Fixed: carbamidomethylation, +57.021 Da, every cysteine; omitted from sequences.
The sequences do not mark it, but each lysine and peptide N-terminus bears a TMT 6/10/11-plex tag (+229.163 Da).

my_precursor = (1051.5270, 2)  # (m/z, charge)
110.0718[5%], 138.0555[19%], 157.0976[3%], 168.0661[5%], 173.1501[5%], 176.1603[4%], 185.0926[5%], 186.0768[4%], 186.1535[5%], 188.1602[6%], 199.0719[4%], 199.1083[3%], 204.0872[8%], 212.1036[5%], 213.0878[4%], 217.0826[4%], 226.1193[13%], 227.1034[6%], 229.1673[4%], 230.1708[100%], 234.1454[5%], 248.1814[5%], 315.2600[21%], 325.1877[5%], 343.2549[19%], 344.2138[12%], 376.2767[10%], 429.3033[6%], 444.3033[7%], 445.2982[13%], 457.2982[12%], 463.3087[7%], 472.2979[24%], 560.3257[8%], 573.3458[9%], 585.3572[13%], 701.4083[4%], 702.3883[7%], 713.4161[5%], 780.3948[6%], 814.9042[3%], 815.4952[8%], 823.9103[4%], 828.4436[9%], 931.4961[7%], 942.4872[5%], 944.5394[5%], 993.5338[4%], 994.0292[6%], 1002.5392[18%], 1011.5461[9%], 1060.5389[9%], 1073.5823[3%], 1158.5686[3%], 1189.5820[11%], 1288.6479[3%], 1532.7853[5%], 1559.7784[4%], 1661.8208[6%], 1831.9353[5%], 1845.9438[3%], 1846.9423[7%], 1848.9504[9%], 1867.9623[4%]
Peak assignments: cleaved tag 230.1708 | a1+ 315.2600 | b1+ 343.2549 | y1+ 376.2767 | a2+ 444.3033 | y2-H3PO4+ 445.2982 | b2+ 472.2979 | y3-H3PO4+ 560.3257 | b3+ 573.3458 | b4+ 702.3883 | b11++ 780.3948 | b12-H3PO4++ 814.9042 | y5-H3PO4+ 815.4952 | b6+ 931.4961 | y6-H3PO4+ 944.5394 | precursor-H3PO4++ 1002.5392 | b7+ 1060.5389 | y7-H3PO4+ 1073.5823 | b8+ 1189.5820 | b9+ 1288.6479 | y11-H3PO4+ 1532.7853 | b11+ 1559.7784 | y12-H3PO4+ 1661.8208
Peptide candidates:
- IETQ(deam)TQEEVRDS(ph)K - favoured, 65%
- IETQTQ(deam)EEVRDS(ph)K - outside chance, 35%
The fragments leave the site open.
Protein match: Secretogranin-2 (Scg2, Q03517); Position in protein: 259-271; Observed mass: 2101.039 Da

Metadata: organism=Mus musculus. Recorded for this sample: strain: C57BL/6J; material: pancreatic islets.